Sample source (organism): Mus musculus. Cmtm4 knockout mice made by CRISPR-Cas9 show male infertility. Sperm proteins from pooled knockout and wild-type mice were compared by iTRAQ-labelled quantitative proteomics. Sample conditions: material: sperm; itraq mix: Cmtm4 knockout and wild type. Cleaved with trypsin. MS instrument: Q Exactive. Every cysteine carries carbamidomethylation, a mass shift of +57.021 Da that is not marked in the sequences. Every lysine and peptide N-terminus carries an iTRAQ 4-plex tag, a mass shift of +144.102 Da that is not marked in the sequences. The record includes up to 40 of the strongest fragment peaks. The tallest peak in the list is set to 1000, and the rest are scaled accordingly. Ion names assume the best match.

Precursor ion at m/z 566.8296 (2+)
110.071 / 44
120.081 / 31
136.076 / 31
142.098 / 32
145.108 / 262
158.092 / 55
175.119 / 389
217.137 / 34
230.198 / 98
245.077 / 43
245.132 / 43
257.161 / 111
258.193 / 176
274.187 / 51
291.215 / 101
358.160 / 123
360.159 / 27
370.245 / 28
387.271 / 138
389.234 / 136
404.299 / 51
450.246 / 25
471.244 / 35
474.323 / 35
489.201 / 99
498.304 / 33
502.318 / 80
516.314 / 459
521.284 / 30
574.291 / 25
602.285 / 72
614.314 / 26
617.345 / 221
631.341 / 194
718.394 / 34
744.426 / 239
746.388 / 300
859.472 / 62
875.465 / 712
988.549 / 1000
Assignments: y7 (875.47) | y4 (516.31) | y1 (175.12) | b5 (746.39) | tag ion (145.11) | y6 (744.43) | b4 (617.35) | y5 (631.34) | b1 (258.19) | y3 (387.27) | b2 (389.23) | internal IDE (358.16) | y2-17 (257.16) | internal MIDE (489.20) | a1 (230.20) | b3 (502.32) | b6 (859.47) | y1-17 (158.09) | y2 (274.19) | internal MI (245.13) | internal DE (245.08) | internal IDEI (471.24) | a3 (474.32) | internal MI-28 (217.14) | a5 (718.39) | y4-18 (498.30) | y3-17 (370.25) | internal MID (360.16) | y5-17 (614.31)
Rank 1: LMIDEIVR
Conf.: 0.99
Lower-ranked matches: none
Monoisotopic mass: 1131.6444 Da
Backbone bonds with an ion: 7 of 7
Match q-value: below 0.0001
Precursor neutral mass: 1131.645 Da
Order not fixed by the main ion series: none